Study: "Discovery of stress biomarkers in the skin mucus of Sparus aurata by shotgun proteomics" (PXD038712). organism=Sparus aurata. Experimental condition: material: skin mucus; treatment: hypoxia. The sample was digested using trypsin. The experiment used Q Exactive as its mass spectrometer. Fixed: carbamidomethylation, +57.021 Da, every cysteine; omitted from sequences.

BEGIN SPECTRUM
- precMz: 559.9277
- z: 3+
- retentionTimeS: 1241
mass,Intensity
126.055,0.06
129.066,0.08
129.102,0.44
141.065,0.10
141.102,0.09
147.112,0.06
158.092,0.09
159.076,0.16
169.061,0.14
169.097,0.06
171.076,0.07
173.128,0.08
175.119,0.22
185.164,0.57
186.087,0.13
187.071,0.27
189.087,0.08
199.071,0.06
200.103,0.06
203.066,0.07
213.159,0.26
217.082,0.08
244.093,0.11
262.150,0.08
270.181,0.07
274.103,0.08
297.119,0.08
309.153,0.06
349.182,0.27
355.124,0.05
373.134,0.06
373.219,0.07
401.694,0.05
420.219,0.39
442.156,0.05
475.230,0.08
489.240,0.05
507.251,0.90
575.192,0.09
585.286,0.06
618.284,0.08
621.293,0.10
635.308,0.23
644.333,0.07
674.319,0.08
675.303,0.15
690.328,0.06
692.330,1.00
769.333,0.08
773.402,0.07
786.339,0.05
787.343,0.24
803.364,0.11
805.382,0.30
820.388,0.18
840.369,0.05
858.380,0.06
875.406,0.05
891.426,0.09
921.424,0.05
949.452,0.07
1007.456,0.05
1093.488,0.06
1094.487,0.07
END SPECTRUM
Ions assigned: internal-SA-H2O at 141.065; y1-NH3 at 158.092; internal-SA at 159.076; internal-GE-H2O at 169.061; y1 at 175.119; a2 at 185.164; internal-QG at 186.087; internal-GE at 187.071; internal-ES-CO at 189.087; internal-ES-H2O at 199.071; internal-AQ at 200.103; internal-SD at 203.066; b2 at 213.159; internal-ES at 217.082; internal-GEG at 244.093; y2 at 262.150; b3 at 270.181; internal-GES at 274.103; y6-H2O++ at 309.153; y3 at 349.182; internal-GEGE at 373.134; y8-H2O++ at 401.694; y4 at 420.219; y5-H2O at 489.240; y5 at 507.251; b6 at 585.286; y6-NH3 at 618.284; y6 at 635.308; y7-H2O at 674.319; y7-NH3 at 675.303; y7 at 692.330; b8-H2O at 769.333; b8 at 787.343; y8-NH3 at 803.364; y8 at 820.388; b9-H2O at 840.369; b9 at 858.380; y9 at 891.426; y11 at 1093.488; y11 isotope at 1094.487
Proposed sequence: LVGEGESDAQGQSASSR (confidence 99%)
Modifications: none; Chemical formula: C65H108N22O30; Matched intensity: 76%; Backbone bonds with an ion: 12 of 16; Protein's organism: Sparus aurata